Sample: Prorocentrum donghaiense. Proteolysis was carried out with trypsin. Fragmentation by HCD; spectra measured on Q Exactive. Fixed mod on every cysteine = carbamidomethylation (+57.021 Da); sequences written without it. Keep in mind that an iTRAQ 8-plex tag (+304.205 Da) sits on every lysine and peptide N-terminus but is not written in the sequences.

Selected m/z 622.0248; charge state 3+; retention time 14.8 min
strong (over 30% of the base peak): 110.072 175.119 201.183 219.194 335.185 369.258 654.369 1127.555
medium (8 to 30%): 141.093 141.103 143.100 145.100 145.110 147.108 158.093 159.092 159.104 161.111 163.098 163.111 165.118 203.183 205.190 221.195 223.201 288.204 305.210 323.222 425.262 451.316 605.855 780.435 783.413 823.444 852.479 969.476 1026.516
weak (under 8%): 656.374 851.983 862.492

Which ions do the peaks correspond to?
175.12 y1 +R; 288.20 y2 +L; 425.26 y3 +H; 654.37 y5 +TQ; 783.41 y6 +E; 969.48 y7 +W; 1026.52 y8 +G; 1127.56 y9 +T; 369.26 b1²⁺ +K; 605.86 b5²⁺; 656.37 b6²⁺ +T; 158.09 y1-NH3; 780.44 b8-NH3²⁺; 110.07 immonium H; 159.09 immonium W

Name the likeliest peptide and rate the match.
KTGWETQHLR (confidence 99%)